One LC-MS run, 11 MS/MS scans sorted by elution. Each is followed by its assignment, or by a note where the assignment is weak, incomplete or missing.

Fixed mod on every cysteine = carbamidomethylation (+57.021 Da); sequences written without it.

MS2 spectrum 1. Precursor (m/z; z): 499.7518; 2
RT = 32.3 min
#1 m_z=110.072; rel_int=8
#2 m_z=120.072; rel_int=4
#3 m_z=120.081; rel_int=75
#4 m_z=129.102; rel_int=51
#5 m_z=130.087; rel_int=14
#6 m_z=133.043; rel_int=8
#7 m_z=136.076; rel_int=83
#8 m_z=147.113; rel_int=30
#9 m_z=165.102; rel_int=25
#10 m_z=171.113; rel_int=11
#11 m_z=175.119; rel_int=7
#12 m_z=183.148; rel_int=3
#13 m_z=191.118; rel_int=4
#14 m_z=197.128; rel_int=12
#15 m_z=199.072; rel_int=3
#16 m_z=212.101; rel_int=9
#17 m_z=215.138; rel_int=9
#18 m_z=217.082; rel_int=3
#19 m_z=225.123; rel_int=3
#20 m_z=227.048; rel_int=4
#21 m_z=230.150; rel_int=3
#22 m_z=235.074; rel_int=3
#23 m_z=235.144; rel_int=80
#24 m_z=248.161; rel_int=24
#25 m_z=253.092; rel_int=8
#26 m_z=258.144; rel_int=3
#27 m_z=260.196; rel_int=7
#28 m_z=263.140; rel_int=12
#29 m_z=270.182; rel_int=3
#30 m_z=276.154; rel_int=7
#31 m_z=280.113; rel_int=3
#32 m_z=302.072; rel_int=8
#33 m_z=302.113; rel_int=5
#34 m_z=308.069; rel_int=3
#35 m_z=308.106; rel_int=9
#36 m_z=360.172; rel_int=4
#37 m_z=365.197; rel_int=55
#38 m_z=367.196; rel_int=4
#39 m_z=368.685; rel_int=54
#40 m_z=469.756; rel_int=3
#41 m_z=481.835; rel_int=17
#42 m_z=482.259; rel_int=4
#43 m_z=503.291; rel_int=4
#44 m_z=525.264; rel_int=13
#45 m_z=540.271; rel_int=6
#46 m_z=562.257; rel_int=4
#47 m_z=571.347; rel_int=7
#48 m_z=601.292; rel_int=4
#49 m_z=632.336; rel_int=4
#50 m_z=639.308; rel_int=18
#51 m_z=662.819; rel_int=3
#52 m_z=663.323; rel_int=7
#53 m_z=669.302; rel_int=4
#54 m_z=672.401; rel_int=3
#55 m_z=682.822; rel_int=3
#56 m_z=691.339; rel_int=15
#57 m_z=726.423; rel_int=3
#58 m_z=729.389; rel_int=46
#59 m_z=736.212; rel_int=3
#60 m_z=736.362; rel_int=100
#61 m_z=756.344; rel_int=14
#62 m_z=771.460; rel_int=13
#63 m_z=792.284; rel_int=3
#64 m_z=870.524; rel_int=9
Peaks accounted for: 147.113 y1 +K, 367.196 y3 +GY, 525.264 y5 +SA, 639.308 y6 +N, 736.362 y7 +P, 368.685 y7^2, 263.140 b2 +VY, 129.102 y1-H2O, 130.087 y1-NH3, 360.172 y7-NH3^2, 235.144 a2, 212.101 internal PN, 136.076 imm. Y
Call: VYPNSAGYK
Match probability: 99%
Precursor mass error: +2.2 ppm | Explained intensity: 49%

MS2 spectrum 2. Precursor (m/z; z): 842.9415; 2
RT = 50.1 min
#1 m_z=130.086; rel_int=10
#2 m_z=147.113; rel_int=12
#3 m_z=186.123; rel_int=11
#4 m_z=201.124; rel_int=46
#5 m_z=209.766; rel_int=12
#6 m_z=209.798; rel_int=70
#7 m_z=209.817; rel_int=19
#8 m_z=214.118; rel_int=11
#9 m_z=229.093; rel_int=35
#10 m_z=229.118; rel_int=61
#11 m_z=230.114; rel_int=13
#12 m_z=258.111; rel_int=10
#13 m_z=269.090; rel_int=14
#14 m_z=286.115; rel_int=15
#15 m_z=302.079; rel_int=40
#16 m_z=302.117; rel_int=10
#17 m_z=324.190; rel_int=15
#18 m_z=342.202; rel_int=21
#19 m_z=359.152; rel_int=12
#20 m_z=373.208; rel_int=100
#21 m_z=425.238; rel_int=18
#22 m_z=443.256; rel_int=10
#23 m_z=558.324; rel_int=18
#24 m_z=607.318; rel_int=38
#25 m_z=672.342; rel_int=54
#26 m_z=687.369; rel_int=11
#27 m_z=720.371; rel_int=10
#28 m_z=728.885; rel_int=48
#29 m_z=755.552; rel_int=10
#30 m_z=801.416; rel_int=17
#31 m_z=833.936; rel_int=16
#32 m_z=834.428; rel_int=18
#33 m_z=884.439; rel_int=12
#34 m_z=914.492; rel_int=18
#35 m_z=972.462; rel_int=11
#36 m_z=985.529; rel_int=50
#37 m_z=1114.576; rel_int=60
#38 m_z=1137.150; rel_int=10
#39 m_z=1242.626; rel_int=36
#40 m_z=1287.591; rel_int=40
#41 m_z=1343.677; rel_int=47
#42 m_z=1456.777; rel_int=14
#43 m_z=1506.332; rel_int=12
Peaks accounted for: 147.113 y1 +K, 373.208 y3 +PE, 558.324 y5 +GK, 687.369 y6 +E, 801.416 y7 +N, 914.492 y8 +L, 985.529 y9 +A, 1114.576 y10 +E, 1242.626 y11 +Q, 1343.677 y12 +T, 672.342 y12^2, 1456.777 y13 +L, 728.885 y13^2, 229.118 b2 +EV, 342.202 b3 +L, 130.086 y1-NH3, 720.371 y13-NH3^2, 324.190 b3-H2O, 425.238 b4-H2O, 201.124 a2, 833.936 parent-H2O^2, 834.428 parent-NH3^2, 186.123 internal GK, 230.114 internal TQ
Call: EVLTQEALNEGKPEK
Match probability: 99%
Precursor mass error: +0.3 ppm | Explained intensity: 65%

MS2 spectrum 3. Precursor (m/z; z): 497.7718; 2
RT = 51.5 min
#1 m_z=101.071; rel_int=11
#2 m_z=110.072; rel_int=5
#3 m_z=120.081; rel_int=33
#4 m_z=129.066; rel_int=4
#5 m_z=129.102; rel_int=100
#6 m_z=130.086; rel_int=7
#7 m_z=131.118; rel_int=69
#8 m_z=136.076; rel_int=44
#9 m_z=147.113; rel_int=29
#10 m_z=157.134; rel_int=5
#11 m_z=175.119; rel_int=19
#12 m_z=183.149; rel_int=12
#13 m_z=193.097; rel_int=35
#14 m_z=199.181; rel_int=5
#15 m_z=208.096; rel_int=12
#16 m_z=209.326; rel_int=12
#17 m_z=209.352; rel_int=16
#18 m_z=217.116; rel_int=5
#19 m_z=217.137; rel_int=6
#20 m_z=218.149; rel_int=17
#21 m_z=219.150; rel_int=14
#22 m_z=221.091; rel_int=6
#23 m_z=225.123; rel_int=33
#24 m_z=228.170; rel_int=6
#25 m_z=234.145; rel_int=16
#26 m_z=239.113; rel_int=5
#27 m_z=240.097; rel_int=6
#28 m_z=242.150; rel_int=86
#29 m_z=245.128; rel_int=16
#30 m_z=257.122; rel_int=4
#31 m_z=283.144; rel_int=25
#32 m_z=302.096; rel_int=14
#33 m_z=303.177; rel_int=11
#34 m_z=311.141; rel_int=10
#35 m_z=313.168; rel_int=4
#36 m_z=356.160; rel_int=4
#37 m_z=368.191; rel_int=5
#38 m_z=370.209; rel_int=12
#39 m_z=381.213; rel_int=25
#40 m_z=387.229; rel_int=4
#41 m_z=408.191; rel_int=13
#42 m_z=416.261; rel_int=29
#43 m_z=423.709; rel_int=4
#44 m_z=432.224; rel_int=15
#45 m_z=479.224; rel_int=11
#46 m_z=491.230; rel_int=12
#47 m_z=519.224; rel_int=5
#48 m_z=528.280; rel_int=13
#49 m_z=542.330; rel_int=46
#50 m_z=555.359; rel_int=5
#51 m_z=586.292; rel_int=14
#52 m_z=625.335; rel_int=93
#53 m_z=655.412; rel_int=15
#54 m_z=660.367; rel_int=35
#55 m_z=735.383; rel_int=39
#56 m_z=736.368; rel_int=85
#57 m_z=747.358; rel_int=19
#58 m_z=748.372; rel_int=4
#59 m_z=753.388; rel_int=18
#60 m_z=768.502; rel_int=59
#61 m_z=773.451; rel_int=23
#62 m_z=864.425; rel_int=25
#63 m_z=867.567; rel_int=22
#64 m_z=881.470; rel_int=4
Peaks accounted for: 147.113 y1 +K, 218.149 y2 +A, 381.213 y3 +Y, 528.280 y4 +F, 625.335 y5 +P, 313.168 y5^2, 753.388 y6 +Q, 242.150 b2 +LQ, 370.209 b3 +Q, 129.102 y1-H2O, 130.086 y1-NH3, 736.368 y6-NH3, 864.425 y7-NH3, 225.123 b2-NH3, 408.191 internal PFY, 101.071 imm. Q, 120.081 imm. F, 136.076 imm. Y
Call: LQQPFYAK
Match probability: 99%
Precursor mass error: +0.7 ppm | Explained intensity: 48%
Another precursor seems to contribute: KVILPQGIK/2 at m/z 498.33, with 228.170 b2, 542.330 y5, 655.412 y6, 768.502 y7, 867.567 y8

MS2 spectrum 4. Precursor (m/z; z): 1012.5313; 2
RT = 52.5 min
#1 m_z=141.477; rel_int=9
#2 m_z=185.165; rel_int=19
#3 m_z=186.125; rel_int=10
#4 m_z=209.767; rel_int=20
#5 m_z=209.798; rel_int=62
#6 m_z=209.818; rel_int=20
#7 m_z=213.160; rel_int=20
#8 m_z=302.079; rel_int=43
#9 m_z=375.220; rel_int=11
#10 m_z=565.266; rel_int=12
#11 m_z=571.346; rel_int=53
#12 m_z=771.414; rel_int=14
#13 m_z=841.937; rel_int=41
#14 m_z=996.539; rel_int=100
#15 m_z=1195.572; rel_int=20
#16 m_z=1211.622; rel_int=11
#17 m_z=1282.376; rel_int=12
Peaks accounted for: 375.220 y3 +VEK, 571.346 y5 +PV, 771.414 y7 +AE, 996.539 y9 +PQ, 1211.622 y11 +SQ, 841.937 y16^2, 213.160 b2 +IV, 185.165 a2
Call: IVEPATTTSQPQAEPVVEK
Match probability: 90%
Precursor mass error: +0.3 ppm | Explained intensity: 56%

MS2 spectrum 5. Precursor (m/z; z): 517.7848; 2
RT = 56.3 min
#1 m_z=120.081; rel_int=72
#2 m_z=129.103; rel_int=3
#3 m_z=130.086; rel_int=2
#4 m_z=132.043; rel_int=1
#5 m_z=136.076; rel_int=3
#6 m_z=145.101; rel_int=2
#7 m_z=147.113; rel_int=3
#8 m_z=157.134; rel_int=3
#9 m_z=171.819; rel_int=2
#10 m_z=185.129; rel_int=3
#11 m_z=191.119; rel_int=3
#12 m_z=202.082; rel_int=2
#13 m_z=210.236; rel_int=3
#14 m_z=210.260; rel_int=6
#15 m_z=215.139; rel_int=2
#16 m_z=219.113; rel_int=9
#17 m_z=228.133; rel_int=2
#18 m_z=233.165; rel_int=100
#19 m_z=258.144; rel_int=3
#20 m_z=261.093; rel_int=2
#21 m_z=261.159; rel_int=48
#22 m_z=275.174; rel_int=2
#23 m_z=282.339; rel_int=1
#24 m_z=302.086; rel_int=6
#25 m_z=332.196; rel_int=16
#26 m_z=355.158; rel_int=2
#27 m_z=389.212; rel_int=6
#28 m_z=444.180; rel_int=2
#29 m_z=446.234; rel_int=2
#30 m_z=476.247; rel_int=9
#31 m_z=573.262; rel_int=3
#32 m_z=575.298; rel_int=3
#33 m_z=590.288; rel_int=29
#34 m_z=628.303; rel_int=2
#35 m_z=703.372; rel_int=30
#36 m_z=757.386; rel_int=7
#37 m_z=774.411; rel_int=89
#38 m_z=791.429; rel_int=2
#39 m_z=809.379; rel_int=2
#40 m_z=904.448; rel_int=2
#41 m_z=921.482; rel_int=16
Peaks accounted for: 147.113 y1 +K, 275.174 y2 +Q, 389.212 y3 +N, 476.247 y4 +S, 590.288 y5 +N, 703.372 y6 +L, 774.411 y7 +A, 921.482 y8 +F, 261.159 b2 +LF, 332.196 b3 +A, 129.103 y1-H2O, 130.086 y1-NH3, 258.144 y2-NH3, 573.262 y5-NH3, 757.386 y7-NH3, 904.448 y8-NH3, 233.165 a2, 157.134 internal AL-CO, 185.129 internal AL, 191.119 internal FA-CO, 202.082 internal NS, 219.113 internal FA, 228.133 internal LN, 444.180 internal NSNQ, 120.081 imm. F
Call: LFALNSNQK
Match probability: 99%
Precursor mass error: -0.6 ppm | Explained intensity: 92%

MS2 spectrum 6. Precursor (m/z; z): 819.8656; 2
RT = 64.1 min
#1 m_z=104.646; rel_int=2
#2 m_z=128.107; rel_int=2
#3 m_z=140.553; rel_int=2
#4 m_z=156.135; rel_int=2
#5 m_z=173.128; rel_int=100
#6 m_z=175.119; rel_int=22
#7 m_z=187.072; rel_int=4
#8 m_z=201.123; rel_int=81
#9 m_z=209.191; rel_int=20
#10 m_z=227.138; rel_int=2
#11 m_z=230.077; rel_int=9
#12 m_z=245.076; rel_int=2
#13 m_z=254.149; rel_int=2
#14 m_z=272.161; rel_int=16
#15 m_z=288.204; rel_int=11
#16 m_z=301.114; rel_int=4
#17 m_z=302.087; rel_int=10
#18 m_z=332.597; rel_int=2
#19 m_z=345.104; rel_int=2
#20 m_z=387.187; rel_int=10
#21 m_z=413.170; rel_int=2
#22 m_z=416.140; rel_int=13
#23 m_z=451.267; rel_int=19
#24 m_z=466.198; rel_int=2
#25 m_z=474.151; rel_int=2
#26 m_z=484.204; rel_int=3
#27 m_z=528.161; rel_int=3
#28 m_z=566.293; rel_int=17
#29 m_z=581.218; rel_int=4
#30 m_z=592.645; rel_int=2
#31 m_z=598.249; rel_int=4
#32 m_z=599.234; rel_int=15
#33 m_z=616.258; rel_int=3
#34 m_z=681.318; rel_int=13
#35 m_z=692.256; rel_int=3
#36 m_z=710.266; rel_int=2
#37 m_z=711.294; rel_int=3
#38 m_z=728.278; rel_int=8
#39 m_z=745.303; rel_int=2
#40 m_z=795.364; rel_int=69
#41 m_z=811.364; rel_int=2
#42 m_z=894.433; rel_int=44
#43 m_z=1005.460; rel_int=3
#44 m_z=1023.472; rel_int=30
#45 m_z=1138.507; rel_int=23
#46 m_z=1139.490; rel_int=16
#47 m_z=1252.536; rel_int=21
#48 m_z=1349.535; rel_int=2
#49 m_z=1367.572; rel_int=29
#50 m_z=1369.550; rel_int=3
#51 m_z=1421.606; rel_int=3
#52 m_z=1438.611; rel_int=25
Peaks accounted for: 175.119 y1 +R, 288.204 y2 +L, 451.267 y3 +Y, 566.293 y4 +D, 681.318 y5 +D, 795.364 y6 +N, 894.433 y7 +V, 1023.472 y8 +E, 1138.507 y9 +D, 1252.536 y10 +N, 1367.572 y11 +D, 1438.611 y12 +A, 201.123 b2 +SL, 272.161 b3 +A, 387.187 b4 +D, 616.258 b6 +ND, 745.303 b7 +E, 1005.460 y8-H2O, 711.294 y12-NH3^2, 254.149 b3-H2O, 484.204 b5-NH3, 598.249 b6-H2O, 599.234 b6-NH3, 728.278 b7-NH3, 173.128 a2, 187.072 internal AD, 230.077 internal DN, 245.076 internal DE, 301.114 internal ADN, 345.104 internal DND, 416.140 internal ADND, 474.151 internal DNDE
Call: SLADNDEVNDDYLR
Match probability: 99%
Precursor mass error: -0.2 ppm | Explained intensity: 88%

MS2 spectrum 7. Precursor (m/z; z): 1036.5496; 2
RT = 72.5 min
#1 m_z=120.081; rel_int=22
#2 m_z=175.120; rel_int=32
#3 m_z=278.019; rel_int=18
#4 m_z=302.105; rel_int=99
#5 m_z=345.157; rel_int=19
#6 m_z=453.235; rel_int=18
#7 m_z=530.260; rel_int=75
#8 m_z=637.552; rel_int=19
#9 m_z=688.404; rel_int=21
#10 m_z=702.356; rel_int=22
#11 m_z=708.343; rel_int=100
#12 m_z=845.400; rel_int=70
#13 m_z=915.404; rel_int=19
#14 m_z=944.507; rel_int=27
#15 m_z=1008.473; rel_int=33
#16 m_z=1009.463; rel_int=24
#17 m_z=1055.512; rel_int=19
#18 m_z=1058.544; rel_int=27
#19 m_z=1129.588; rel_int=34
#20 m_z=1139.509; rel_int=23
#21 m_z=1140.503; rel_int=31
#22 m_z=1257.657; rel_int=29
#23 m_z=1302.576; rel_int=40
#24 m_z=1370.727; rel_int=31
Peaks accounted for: 688.404 y6, 944.507 y8 +QQ, 1058.544 y9 +N, 1129.588 y10 +A, 1257.657 y11 +Q, 1370.727 y12 +L, 702.356 b6, 120.081 imm. F
Call: AQFQQVLQANQQSLNVQK
Match probability: 90%
Precursor mass error: +1.7 ppm | Explained intensity: 25%

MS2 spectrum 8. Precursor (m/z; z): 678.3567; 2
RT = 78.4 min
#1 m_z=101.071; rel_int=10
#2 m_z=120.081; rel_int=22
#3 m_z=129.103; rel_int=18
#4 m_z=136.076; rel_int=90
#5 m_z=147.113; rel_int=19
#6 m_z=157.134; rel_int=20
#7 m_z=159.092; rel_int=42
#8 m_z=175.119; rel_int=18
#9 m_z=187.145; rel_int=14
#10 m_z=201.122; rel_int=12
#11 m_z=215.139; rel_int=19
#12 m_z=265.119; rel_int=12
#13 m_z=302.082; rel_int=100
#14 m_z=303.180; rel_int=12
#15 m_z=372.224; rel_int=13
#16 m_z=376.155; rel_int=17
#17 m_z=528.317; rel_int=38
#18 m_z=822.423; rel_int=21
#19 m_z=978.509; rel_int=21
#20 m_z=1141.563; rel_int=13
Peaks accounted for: 147.113 y1 +K, 528.317 y5, 822.423 y7 +M(ox)F, 978.509 y9 +GV, 1141.563 y10 +Y, 215.139 b2 +LT, 129.103 y1-H2O, 201.122 y2-NH3, 187.145 a2, 265.119 internal TY, 120.081 imm. F, 136.076 imm. Y
Call: LTYGVM(ox)FPVNAK
Match probability: 90%
Precursor mass error: +2.5 ppm | Explained intensity: 56%

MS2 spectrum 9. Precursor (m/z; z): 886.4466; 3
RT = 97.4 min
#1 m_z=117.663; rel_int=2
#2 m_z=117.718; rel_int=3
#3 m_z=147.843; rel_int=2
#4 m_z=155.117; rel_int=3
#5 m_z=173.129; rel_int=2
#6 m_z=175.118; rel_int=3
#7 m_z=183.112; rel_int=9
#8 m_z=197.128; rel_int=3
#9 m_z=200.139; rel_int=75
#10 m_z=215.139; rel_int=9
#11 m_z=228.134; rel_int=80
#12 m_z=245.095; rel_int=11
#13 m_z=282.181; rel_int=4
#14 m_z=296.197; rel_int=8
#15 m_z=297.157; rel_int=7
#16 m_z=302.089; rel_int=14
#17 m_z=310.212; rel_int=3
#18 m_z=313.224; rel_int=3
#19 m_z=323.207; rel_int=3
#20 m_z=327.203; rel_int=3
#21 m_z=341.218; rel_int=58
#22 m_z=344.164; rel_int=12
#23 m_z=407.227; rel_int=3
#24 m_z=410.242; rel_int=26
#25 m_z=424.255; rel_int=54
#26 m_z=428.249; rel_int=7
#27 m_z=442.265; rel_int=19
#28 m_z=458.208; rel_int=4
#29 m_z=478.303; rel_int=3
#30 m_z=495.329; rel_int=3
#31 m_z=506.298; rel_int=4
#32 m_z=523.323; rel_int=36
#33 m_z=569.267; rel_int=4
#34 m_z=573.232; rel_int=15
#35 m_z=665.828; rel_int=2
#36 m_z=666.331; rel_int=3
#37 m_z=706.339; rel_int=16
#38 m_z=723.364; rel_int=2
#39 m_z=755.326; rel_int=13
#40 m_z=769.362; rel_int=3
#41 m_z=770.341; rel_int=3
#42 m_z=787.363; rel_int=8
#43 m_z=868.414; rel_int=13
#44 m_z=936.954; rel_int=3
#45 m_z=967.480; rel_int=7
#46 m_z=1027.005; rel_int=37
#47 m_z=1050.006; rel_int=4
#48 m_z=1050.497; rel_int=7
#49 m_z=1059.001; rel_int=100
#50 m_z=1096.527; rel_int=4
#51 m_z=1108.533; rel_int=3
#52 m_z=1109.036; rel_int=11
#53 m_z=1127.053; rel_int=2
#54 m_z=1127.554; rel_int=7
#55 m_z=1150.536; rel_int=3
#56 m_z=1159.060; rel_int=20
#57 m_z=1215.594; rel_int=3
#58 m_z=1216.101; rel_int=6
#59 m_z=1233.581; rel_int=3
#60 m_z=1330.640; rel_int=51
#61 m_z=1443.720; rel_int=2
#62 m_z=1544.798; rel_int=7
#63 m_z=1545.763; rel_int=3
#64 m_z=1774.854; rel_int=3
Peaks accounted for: 175.118 y1 +R, 569.267 y5, 755.326 y7 +GE, 868.414 y8 +L, 967.480 y9 +V, 1096.527 y10 +E, 1233.581 y11 +H, 1330.640 y12 +P, 665.828 y12^2, 1443.720 y13 +L, 936.954 y17^2, 1059.001 y19^2 +PM(ox), 1108.533 y20^2 +V, 1159.060 y21^2 +T, 1215.594 y22^2 +I, 228.134 b2 +NL, 341.218 b3 +I, 442.265 b4 +T, 1027.005 y19-CH4SO^2, 1050.006 y19-H2O^2, 1050.497 y19-NH3^2, 1127.053 y21-CH4SO^2, 1150.536 y21-NH3^2, 323.207 b3-H2O, 424.255 b4-H2O, 523.323 b5-H2O, 200.139 a2, 313.224 a3, 197.128 internal VP, 215.139 internal IT, 245.095 internal PM(ox), 344.164 internal VPM(ox), 458.208 internal PM(ox)VN, 573.232 internal PM(ox)VND, 666.331 y12^2 13C, 1216.101 y22^2 13C
Call: NLITVPM(ox)VNDTLPHEVLGEYSGSR
Match probability: 99%
Precursor mass error: +0.5 ppm | Explained intensity: 80%

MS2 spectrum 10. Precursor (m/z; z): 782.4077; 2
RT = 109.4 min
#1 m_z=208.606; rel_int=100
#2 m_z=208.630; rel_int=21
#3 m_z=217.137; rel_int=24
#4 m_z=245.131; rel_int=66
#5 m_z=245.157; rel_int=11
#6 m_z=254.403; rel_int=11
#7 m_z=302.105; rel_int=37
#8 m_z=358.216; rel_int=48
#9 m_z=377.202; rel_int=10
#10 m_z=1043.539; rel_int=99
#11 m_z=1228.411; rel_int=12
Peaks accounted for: 1043.539 y9, 245.131 b2 +MI, 358.216 b3 +L, 217.137 a2
Call: MILYPSVDDLLER
Match probability: 90%
Precursor mass error: -0.4 ppm | Explained intensity: 54%

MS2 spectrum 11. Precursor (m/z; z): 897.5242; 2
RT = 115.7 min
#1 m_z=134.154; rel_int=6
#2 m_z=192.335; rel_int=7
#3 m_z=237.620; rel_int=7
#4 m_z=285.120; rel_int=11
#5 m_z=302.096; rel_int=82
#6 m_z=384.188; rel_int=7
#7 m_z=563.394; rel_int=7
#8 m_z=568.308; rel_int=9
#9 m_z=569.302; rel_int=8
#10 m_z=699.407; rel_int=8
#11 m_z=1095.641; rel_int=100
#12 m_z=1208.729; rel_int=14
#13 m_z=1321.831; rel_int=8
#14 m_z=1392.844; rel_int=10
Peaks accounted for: 1095.641 y11, 1208.729 y12 +I, 1321.831 y13 +L, 1392.844 y14 +A, 699.407 b7, 285.120 b3-H2O, 384.188 b4-H2O, 568.308 b6-H2O, 569.302 b6-NH3
Call: NSTVALIPAAILADTPVK
Match probability: 60%

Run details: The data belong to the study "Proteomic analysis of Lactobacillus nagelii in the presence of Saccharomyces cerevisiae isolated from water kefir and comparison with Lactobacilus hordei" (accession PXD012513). Cultures TCA-precipitated, acetone washed, urea lysis with glass-bead disruption, DTT reduction, chloroacetamide alkylation, trypsin digestion, C18 desalting; nanoLC C18 120 min gradient on Q Exactive HF, data-dependent HCD, label-free. Proteolysis: trypsin. MS2 spectra: HCD, acquired on Q Exactive HF.